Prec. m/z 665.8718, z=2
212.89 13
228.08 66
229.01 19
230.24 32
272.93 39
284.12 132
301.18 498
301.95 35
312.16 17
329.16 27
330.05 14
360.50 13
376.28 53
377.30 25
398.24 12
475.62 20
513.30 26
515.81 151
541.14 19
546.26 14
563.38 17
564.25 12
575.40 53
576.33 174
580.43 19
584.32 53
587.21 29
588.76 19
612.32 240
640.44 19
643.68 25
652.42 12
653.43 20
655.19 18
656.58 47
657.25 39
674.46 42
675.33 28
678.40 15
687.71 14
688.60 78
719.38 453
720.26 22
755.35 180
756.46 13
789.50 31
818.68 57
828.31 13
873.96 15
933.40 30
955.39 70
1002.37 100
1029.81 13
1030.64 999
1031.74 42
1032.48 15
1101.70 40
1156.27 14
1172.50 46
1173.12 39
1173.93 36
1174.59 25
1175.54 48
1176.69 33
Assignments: 376.28 y1, 719.38 y4, 818.68 y5, 1030.64 y7, 515.81 y7^2+, 301.18 b2, 513.30 b4, 612.32 b5, 955.39 b8, 575.40 y8-18^2+, 284.12 b2-17, 720.26 y4 iso1, 1031.74 y7 iso1
Assignment: YHPDVPFVK(tmt)
Confidence: 0.99
Could also be: none in contention
Elemental formula: C62[13C]4H96N13[15N]O15
Precursor mass error: +0.5 ppm
Intensity explained: 62%
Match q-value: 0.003
From protein: Band 3 anion transport protein (Slc4a1, P04919)
Residues whose order the peaks leave open: Y1-H2, P3-D4, P6-V8

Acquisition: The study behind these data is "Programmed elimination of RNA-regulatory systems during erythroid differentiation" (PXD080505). Species listed for the study: Homo sapiens and Mus musculus. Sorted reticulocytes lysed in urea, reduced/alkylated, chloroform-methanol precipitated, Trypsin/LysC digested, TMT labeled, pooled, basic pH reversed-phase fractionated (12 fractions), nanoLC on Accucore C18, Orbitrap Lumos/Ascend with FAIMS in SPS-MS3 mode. Experimental condition: material: sorted blood reticulocytes; method: TMT multiplexed, SPS-MS3 with FAIMS; fraction: BPRP fraction 03. Proteolysis was carried out with trypsin. MS2 fragmentation method: CID. MS2 resolution: low (0.5 m/z tolerance).